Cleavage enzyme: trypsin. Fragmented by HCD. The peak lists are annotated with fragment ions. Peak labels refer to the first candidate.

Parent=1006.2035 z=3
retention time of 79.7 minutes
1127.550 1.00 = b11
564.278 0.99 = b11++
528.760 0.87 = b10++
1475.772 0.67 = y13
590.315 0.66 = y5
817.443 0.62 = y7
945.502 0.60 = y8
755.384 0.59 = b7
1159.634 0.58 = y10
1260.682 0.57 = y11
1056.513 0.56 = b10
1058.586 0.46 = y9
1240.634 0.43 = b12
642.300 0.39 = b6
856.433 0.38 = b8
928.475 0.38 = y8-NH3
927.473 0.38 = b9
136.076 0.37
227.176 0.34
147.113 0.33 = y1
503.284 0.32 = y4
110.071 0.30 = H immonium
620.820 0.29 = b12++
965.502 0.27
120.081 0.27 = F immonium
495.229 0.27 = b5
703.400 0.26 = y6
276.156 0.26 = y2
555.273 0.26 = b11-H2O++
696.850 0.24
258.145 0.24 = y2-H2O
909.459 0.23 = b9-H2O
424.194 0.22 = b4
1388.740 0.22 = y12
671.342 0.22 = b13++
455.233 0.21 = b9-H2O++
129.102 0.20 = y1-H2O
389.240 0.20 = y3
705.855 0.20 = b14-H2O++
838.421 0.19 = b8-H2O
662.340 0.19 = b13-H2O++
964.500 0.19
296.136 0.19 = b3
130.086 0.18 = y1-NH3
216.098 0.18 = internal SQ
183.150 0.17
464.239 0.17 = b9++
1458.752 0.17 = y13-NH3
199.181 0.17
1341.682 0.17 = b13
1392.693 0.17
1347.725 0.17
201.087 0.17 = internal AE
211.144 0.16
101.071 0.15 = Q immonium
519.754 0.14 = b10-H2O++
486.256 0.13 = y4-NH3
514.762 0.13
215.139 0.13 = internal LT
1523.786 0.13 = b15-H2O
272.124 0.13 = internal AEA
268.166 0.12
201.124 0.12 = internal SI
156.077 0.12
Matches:
1) TGHQAFLTAEALTSISQTTLQNLSNLEK, fairly high
Mods: none
Chemical formula: C130H214N36O46
Calculated mass: 3015.5513 Da
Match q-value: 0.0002
Order not shown by the fragments: T1-H3, S14-I15